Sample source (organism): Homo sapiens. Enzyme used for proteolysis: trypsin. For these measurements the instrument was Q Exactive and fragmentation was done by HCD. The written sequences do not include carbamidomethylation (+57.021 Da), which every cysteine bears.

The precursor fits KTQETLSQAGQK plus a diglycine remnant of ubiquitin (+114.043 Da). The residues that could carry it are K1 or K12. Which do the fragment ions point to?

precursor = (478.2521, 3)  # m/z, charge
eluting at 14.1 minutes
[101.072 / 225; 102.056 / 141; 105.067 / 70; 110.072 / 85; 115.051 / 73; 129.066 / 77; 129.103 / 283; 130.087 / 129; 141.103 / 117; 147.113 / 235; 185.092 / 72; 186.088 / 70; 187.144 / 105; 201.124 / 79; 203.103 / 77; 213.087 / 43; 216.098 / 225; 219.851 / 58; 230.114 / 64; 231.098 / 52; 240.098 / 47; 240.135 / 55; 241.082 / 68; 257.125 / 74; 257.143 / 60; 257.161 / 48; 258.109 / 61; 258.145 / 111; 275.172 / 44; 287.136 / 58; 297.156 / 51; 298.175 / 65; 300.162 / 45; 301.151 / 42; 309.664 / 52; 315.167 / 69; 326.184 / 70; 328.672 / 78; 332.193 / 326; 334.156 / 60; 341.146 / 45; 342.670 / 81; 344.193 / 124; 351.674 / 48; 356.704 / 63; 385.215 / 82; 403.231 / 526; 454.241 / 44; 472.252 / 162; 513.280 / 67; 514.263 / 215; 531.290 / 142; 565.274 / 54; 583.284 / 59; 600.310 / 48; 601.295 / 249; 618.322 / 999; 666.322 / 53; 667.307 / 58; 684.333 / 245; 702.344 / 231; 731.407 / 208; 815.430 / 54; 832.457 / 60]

The answer is K1, corresponding to K[+114.0429]TQETLSQAGQK. There is a fit between y3+ at 332.193, y4+ at 403.231 and y6+ at 618.322 and K1, and none between y3+ at 332.193, y4+ at 403.231 and y6+ at 618.322 and K12.

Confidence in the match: 99%
Fragment ions:
147.113 → y1+ +K
275.172 → y2+ +Q
332.193 → y3+ +G
403.231 → y4+ +A
531.290 → y5+ +Q
618.322 → y6+ +S
309.664 → y6++
731.407 → y7+ +L
832.457 → y8+ +T
344.193 → b2+ +K[+114.0429]T
472.252 → b3+ +Q
601.295 → b4+ +E
301.151 → b4++
702.344 → b5+ +T
351.674 → b5++
815.430 → b6+ +L
129.103 → y1-H2O+
130.087 → y1-NH3+
257.161 → y2-H2O+
258.145 → y2-NH3+
315.167 → y3-NH3+
514.263 → y5-NH3+
600.310 → y6-H2O+
326.184 → b2-H2O+
454.241 → b3-H2O+
583.284 → b4-H2O+
684.333 → b5-H2O+
342.670 → b5-H2O++
129.066 → int. AG
186.088 → int. GQ
201.124 → int. LS
203.103 → int. ET-CO
213.087 → int. ET-H2O
216.098 → int. SQ
230.114 → int. TQ
231.098 → int. ET
240.098 → int. QE-H2O
257.125 → int. QAG
258.109 → int. QE
287.136 → int. SQA
101.072 → imm. Q
102.056 → imm. E